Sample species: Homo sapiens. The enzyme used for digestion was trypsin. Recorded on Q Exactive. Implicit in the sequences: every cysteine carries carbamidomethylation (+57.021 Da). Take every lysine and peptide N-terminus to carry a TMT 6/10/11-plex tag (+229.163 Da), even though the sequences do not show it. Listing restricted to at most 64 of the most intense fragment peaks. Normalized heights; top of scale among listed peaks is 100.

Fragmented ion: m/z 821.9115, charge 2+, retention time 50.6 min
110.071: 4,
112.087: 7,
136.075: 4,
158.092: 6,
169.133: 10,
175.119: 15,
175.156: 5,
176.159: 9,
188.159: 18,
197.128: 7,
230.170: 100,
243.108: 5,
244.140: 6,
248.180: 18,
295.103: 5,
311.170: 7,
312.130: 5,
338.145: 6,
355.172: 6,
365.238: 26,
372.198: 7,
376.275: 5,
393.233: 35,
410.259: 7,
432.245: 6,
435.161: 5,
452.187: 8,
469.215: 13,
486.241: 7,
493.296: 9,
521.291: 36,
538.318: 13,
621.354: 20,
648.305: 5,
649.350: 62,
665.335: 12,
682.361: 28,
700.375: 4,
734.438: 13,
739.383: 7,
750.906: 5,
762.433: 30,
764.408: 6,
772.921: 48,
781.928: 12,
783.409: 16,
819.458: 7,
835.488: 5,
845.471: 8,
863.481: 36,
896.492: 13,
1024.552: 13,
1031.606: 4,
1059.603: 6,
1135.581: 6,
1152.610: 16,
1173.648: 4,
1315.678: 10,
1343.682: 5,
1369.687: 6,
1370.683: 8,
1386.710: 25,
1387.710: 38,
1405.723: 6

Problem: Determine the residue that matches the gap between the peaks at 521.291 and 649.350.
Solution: A difference of 128.059 is observed; it matches glutamine (Q), residue mass 128.059.

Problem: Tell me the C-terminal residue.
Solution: Arginine (R)

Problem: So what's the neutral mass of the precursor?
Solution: The m/z less the proton mass (1.00728), all multiplied by 2, is 1641.808 Da.

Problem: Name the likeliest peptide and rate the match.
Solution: YQQITPVNQS(ph)R
Est. probability: 0.99

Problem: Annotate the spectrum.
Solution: 112.09 R-NH3 immonium, 136.08 Y immonium, 158.09 y1-NH3+, 169.13 internal-PV-CO, 175.12 y1+, 197.13 internal-PV, 230.17 intact tag, 243.11 internal-NQ, 244.14 y2-H3PO4+, 311.17 internal-PVN, 365.24 a1+, 372.20 y3-H3PO4+, 393.23 b1+, 486.24 y4-H3PO4+, 493.30 a2+, 521.29 b2+, 621.35 a3+, 649.35 b3+, 682.36 y6-H3PO4+, 734.44 a4+, 762.43 b4+, 772.92 precursor-H3PO4++, 783.41 y7-H3PO4+, 835.49 a5+, 845.47 b5-H2O+, 863.48 b5+, 896.49 y8-H3PO4+, 1024.55 y9-H3PO4+, 1031.61 a7+, 1059.60 b7+, 1152.61 y10-H3PO4+, 1173.65 b8+

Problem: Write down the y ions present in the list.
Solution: y1.

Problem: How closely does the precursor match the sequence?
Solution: Calculated m/z: 821.9112; error: +0.3 ppm.